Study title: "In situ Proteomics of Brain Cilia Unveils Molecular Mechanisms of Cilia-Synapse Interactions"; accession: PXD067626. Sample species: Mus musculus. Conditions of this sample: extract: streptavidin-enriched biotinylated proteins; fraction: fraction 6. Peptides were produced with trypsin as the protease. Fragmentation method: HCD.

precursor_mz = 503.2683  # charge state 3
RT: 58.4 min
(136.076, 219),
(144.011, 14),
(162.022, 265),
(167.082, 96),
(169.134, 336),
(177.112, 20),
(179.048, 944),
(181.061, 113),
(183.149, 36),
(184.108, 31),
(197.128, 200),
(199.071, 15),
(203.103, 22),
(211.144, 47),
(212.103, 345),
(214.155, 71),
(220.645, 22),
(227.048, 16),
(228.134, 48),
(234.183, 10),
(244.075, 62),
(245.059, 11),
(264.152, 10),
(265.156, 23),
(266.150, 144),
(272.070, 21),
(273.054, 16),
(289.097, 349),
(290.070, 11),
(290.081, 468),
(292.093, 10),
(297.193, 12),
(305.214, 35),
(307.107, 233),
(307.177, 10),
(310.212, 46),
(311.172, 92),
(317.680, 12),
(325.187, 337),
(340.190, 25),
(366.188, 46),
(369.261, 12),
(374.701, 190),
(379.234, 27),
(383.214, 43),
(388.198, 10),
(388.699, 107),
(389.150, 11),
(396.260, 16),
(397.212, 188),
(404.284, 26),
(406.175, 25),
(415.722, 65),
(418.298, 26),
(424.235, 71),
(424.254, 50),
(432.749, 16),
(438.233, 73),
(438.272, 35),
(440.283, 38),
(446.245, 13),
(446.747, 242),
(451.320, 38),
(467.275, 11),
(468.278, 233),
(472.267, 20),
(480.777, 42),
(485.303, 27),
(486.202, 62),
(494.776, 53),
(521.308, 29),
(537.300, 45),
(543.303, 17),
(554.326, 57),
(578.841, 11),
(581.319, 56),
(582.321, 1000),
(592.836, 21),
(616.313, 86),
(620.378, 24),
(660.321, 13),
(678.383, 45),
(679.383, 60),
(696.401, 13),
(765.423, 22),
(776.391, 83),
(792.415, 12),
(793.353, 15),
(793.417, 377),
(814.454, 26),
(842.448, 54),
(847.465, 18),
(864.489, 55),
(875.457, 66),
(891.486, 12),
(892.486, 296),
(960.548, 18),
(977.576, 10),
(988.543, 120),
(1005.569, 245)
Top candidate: (+304.21)-YNPNVLPVQC(+57.02)
Conf.: 0.99
PTMs: a TMTpro tag on the N-terminus and carbamidomethylation on C10
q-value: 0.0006
Protein: Sodium/potassium-transporting ATPase subunit beta-1 (Atp1b1, P14094)
Location: 205-214
Peptide ends: one end was not made by the enzyme
Stretches of unproven order: P3-N4
Peak labels:
582.321 b2
179.048 y1
290.081 y2-NH3
793.417 b4
289.097 y2-H2O
212.103 internal NP
325.187 internal PVQ
169.134 internal PV-CO
892.486 b5
1005.569 b6
468.278 b1
307.107 y2
136.076 immonium Y
197.128 internal PV
988.543 b6-NH3
311.172 internal PNV
616.313 y5
776.391 b4-NH3
875.457 b5-NH3
486.202 y4-NH3
554.326 a2
864.489 a5
424.254 internal PNVL
228.134 internal VQ
211.144 internal LP
310.212 internal VLP
440.283 a1
183.149 internal LP-CO
438.272 internal LPVQ
305.214 intact tag
184.108 internal NP-CO
521.308 internal PNVLP
406.175 y3
620.378 internal PNVLPV
765.423 a4
389.150 y3-NH3
977.576 a6